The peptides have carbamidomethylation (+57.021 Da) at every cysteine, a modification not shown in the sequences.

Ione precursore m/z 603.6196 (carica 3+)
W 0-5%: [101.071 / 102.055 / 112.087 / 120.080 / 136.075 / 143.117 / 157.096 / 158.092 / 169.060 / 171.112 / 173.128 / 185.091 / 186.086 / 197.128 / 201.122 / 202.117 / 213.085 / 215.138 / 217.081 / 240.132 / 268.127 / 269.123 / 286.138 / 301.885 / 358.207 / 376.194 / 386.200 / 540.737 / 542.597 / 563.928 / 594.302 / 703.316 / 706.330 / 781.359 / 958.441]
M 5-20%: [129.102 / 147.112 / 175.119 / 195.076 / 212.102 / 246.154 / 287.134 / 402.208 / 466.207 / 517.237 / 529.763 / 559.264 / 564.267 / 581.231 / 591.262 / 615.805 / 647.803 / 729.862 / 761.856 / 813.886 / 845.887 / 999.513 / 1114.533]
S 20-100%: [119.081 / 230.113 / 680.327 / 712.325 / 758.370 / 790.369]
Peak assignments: 175.119 -> y1, 466.207 -> y4, 581.231 -> y5, 540.737 -> y9++, 591.262 -> y10++, 647.803 -> y11++, 712.325 -> y12++, 761.856 -> y13++, 790.369 -> y14++, 230.113 -> b2, 287.134 -> b3, 386.200 -> b4, 158.092 -> y1-NH3, 402.208 -> y4-CH4SO, 517.237 -> y5-CH4SO, 559.264 -> y10-CH4SO++, 615.805 -> y11-CH4SO++, 680.327 -> y12-CH4SO++, 703.316 -> y12-H2O++, 729.862 -> y13-CH4SO++, 758.370 -> y14-CH4SO++, 781.359 -> y14-H2O++, 845.887 -> y15-NH3++, 212.102 -> b2-H2O, 213.085 -> b2-NH3, 269.123 -> b3-H2O, 202.117 -> a2, 358.207 -> a4, 268.127 -> GVE-H2O internal, 286.138 -> GVE internal, 101.071 -> Q immonium, 102.055 -> E immonium, 112.087 -> R-NH3 immonium
Suggested sequence: TQGVEITVREDDGSM(+15.99)R
Confidence: very high
Elemental formula: C71H121N23O30S | Monoisotopic mass: 1807.8370 Da | Explained intensity: 70% | Bonds covered: 9 of 15 | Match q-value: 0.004 | Residues whose order the peaks leave open: T1-Q2, V8-D11, G13-M15

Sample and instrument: The enzyme used for digestion was trypsin. Recorded on Q Exactive HF.